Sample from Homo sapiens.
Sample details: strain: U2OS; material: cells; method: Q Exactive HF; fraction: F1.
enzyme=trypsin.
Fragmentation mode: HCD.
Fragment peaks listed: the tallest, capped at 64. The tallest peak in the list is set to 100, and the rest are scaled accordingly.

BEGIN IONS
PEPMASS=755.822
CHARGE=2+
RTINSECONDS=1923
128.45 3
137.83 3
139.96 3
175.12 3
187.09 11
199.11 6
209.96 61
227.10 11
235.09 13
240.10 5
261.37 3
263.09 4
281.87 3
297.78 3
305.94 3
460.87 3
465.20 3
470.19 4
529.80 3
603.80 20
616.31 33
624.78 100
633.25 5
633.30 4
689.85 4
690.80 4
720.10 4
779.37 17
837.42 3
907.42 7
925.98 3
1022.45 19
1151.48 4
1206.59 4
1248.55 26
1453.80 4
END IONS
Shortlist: {"MMPEN[Deamidated]QYPSEQR": 0.98}
Modifications: deamidation on N5
Calculated mass: 1509.6228 Da
Bonds covered: 7 of 11
Protein match: ETS translocation variant 5 (ETV5, P41161)
Taxon: Homo sapiens
Fragment matches:
- y(1), 175.12
- y(5), 616.31
- y(6), 779.37
- y(7), 907.42
- y(8), 1022.45
- y(9), 1151.48
- y(10), 1248.55
- y(10)^2, 624.78
- b(2), 263.09
- a(2), 235.09
- PE-CO internal, 199.11
- PE internal, 227.10
- PEN[Deamidated]Q internal, 470.19
- PEN[Deamidated]QY internal, 633.25